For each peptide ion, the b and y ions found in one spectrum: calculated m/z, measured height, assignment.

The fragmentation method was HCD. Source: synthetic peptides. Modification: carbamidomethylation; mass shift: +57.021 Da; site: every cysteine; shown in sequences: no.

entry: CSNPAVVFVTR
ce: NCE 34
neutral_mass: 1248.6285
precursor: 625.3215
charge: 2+
mass: [175.119,248.070,276.167,362.113,375.235,444.769,459.166,522.303,530.203,621.372,720.440,791.477,875.408,888.530,1002.573,1089.605]
I: [21,18,4,16,4,6,2,17,2,29,23,16,2,100,20,6]
assignment: ["y1","b2","y2","b3","y3","y8 2+","b4","y4","b5","y5","y6","y7","b8","y8","y9","y10"]

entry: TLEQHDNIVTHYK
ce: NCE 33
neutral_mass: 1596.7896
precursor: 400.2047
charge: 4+
mass: [147.113,215.139,224.121,254.150,274.645,292.164,310.176,324.179,344.182,447.235,548.283,563.786,647.351,724.326,760.435,838.369,874.478,989.505,1126.564]
I: [39,54,6,3,6,12,74,5,1,52,100,11,57,3,6,7,8,12,4]
assignment: ["y1","b2","y3 2+","y6 3+","y4 2+","y7 3+","y2","y5 2+","b3","y3","y4","y9 2+","y5","b6","y6","b7","y7","y8","y9"]

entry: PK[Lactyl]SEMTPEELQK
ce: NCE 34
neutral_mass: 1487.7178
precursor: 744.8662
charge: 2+
mass: [147.113,275.171,298.176,385.208,388.255,514.251,517.298,645.291,646.341,743.393,746.339,843.392,844.441,972.434,975.482,1101.477,1104.524,1191.556,1214.561,1391.672]
I: [58,31,100,32,33,33,28,20,7,100,33,15,27,7,24,20,13,83,7,21]
assignment: ["y1","y2","b2","b3","y3","b4","y4","b5","y5","y6","b6","b7","y7","b8","y8","b9","y9","y10","b10","y11"]

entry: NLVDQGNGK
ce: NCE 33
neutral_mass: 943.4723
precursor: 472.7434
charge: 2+
mass: [147.113,228.134,327.203,375.199,503.257,618.284,717.353]
I: [35,82,33,2,7,100,36]
assignment: ["y1","b2","b3","y4","y5","y6","y7"]

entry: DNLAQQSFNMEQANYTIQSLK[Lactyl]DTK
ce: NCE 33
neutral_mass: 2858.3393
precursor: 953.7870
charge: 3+
mass: [147.113,230.077,248.160,343.161,363.187,414.198,542.257,563.304,670.315,676.388,757.348,763.420,891.478,904.416,1004.562,1018.459,1105.610,1149.499,1268.673,1278.542,1382.716,1453.753,1581.812,1710.854]
I: [15,100,34,79,27,35,13,47,13,19,6,60,52,3,41,7,69,8,26,3,23,17,6,3]
assignment: ["y1","b2","y2","b3","y3","b4","b5","y4","b6","y5","b7","y6","y7","b8","y8","b9","y9","b10","y10","b11","y11","y12","y13","y14"]

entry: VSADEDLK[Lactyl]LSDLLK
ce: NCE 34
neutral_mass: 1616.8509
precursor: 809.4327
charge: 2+
mass: [147.113,187.108,258.145,260.197,373.172,373.281,488.308,575.340,617.241,688.424,716.383,888.540,930.441,1001.624,1116.651,1245.694,1360.721,1431.758,1518.790]
I: [45,46,9,36,12,27,24,78,9,100,5,79,7,51,64,37,45,31,21]
assignment: ["y1","b2","b3","y2","b4","y3","y4","y5","b6","y6","y12 2+","y7","b8","y8","y9","y10","y11","y12","y13"]

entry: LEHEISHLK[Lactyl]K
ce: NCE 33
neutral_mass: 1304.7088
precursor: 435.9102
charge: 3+
mass: [147.113,243.134,299.190,342.706,347.229,380.193,399.248,423.709,460.313,463.769,509.235,532.298,580.309,596.820,597.372,622.320,684.404,709.352,797.488,846.410,926.531]
I: [24,18,24,14,100,28,6,3,61,9,18,43,15,3,21,5,40,4,29,9,35]
assignment: ["y1","b2","y4 2+","y5 2+","y2","b3","y6 2+","b7 2+","y3","y7 2+","b4","y8 2+","b9 2+","y9 2+","y4","b5","y5","b6","y6","b7","y7"]

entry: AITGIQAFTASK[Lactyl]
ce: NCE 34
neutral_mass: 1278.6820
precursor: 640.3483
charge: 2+
mass: [185.128,219.134,286.176,306.166,343.198,377.203,456.282,478.251,584.340,625.319]
I: [17,60,5,100,20,17,4,6,6,6]
assignment: ["b2","y1","b3","y2","b4","y3","b5","y4","b6","y5"]

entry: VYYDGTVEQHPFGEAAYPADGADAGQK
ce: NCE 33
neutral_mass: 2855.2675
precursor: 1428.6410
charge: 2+
mass: [147.113,332.193,403.230,518.257,646.315,929.432,1192.527,1234.570,1664.755]
I: [12,31,64,27,46,100,26,18,33]
assignment: ["y1","y3","y4","y5","y7","y10","b10","y13","y17"]

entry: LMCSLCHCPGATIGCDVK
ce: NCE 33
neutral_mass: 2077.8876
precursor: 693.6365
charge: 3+
mass: [147.113,245.132,246.181,578.260,691.344,792.392,794.357,863.429,917.889,920.451,1017.503,1159.452,1177.534]
I: [98,17,61,56,35,35,23,21,27,20,100,22,29]
assignment: ["y1","b2","y2","y5","y6","y7","y14 2+","y8","y16 2+","y9","y10","b9","y11"]

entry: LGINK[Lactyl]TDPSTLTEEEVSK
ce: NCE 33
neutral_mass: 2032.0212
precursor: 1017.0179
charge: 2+
mass: [147.113,171.113,234.145,284.197,333.213,398.240,462.256,591.298,598.356,720.341,814.430,821.389,875.423,934.473,1035.520,1122.552,1219.605,1334.632,1435.680,1635.796]
I: [26,15,37,8,22,15,12,23,13,21,9,29,6,10,11,11,100,26,32,5]
assignment: ["y1","b2","y2","b3","y3","b4","y4","y5","b5","y6","b7","y7","y15 2+","y8","y9","y10","y11","y12","y13","y14"]

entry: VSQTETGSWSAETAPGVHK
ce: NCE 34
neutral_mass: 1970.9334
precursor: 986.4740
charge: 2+
mass: [147.113,187.108,284.172,315.166,383.240,416.214,440.262,537.314,545.257,608.352,709.399,790.358,838.442,909.479,996.511,1182.590,1269.622,1326.644,1427.691,1556.734,1657.782]
I: [3,3,22,3,2,7,3,100,3,14,13,3,12,18,33,25,14,28,25,8,9]
assignment: ["y1","b2","y2","b3","y3","b4","y4","y5","b5","y6","y7","b8","y8","y9","y10","y11","y12","y13","y14","y15","y16"]

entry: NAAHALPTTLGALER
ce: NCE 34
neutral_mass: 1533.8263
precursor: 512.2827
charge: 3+
mass: [175.119,186.087,233.114,257.124,304.162,329.698,338.182,394.183,417.246,439.230,465.220,488.283,545.304,578.305,658.388,675.357,759.436,776.405,877.453,957.536]
I: [17,3,1,1,4,1,2,7,9,1,22,15,100,44,21,2,10,2,6,2]
assignment: ["y1","b2","b5 2+","b3","y2","y6 2+","b7 2+","b4","y3","b9 2+","b5","y4","y5","b6","y6","b7","y7","b8","b9","y9"]

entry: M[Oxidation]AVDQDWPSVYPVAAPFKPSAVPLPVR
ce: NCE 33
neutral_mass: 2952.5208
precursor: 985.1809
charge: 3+
mass: [175.119,219.080,318.148,371.240,433.175,532.335,561.234,581.377,654.395,676.261,680.445,689.914,725.432,751.482,823.493,838.515,862.340,905.025,935.567,954.559,998.075,1046.425,1046.601,1063.662,1139.641,1145.493,1197.154,1210.731,1261.184,1307.783,1318.697,1368.231,1378.821,1449.858,1548.926,1645.979,1809.042,1995.143]
I: [9,49,55,3,17,3,5,17,9,13,3,3,5,3,47,3,5,23,73,3,7,2,62,6,19,3,3,5,2,100,3,2,29,24,8,65,11,2]
assignment: ["y1","b2","b3","y3","b4","y10 2+","b5","y5","y12 2+","b6","y6","y13 2+","y14 2+","y7","y16 2+","y8","b7","y17 2+","y9","y18 2+","y19 2+","b9","y20 2+","y10","y21 2+","b10","y22 2+","y11","y23 2+","y12","y24 2+","y25 2+","y13","y14","y15","y16","y17","y19"]